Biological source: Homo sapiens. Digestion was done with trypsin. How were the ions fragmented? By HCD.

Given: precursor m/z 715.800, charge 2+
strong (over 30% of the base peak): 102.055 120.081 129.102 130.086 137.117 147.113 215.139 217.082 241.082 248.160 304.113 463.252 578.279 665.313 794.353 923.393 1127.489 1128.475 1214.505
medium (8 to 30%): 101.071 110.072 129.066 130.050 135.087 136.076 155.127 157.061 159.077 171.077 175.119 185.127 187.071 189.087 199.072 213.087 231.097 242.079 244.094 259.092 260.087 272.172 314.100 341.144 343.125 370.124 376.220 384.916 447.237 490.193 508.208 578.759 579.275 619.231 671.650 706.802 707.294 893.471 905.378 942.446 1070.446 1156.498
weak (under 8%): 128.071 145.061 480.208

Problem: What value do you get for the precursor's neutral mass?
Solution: Take the m/z, subtract 1.00728, multiply what remains by 2, and you get 1429.585 Da.

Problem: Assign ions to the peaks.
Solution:
ion	m/z
int. GA-CO	101.07
imm(E)	102.06
imm(F)	120.08
int. GA	129.07
y1-H2O	129.10
y1-NH3	130.09
int. SG	145.06
y1	147.11
a2	189.09
b2-H2O	199.07
b2	217.08
int. EE-CO	231.10
int. EE-H2O	241.08
int. N(deam)SG-H2O	242.08
y2	248.16
int. EE	259.09
int. N(deam)SG	260.09
b3	304.11
b4-H2O	343.13
y4	376.22
y5	463.25
a5	480.21
b5-H2O	490.19
b5	508.21
y6	578.28
b6-H2O	619.23
y7	665.31
precursor-H2O^2+	706.80
precursor-NH3^2+	707.29
y8	794.35
y9-H2O	905.38
y9	923.39
y10	1070.45
y11	1127.49
y12	1214.51

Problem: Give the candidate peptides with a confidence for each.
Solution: TN(deam)SGFEESDSGATK [0.99]

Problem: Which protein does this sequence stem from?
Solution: Serine/threonine-protein phosphatase 6 regulatory ankyrin repeat subunit B (ANKRD44, Q8N8A2), residues 555 to 568.

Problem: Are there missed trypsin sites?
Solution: Missed sites: 0.

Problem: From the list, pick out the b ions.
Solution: b2, b3 and b5.